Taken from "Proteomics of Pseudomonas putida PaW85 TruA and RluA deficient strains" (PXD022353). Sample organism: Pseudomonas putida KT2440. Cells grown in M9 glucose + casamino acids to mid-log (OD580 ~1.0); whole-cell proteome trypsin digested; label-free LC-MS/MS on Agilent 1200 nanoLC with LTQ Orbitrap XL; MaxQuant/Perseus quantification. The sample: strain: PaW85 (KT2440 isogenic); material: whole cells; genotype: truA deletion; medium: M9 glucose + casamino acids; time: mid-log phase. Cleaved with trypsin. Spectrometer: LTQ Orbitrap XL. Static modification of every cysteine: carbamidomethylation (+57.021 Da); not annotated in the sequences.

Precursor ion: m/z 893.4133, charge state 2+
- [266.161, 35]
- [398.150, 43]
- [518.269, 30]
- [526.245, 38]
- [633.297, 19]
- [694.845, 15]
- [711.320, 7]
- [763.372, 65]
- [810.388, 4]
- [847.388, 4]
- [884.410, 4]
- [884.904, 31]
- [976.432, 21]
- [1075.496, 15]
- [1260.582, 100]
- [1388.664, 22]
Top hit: MEHKGQVEVDDSQQR (prob. 0.99)
Modified residues: none; Formula: C71H116N24O28S; Share of listed intensity explained: 100%; Bonds covered: 8 of 14; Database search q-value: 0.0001; Source protein: Nucleoprotein/polynucleotide-associated enzyme (PP_1658, Q88MB6); Location: 33-47; Observed mass: 1784.812 Da; Order taken from the database: M1-E2, G5-Q6, V9-D10, S12-R15
Ion assignments: 518.269 y4; 633.297 y5; 847.388 y7; 976.432 y8; 1075.496 y9; 1260.582 y11; 1388.664 y12; 694.845 y12++; 763.372 y13++; 398.150 b3; 526.245 b4; 711.320 b6; 810.388 b7; 884.410 precursor-H2O++; 884.904 precursor-NH3++; 266.161 int. HK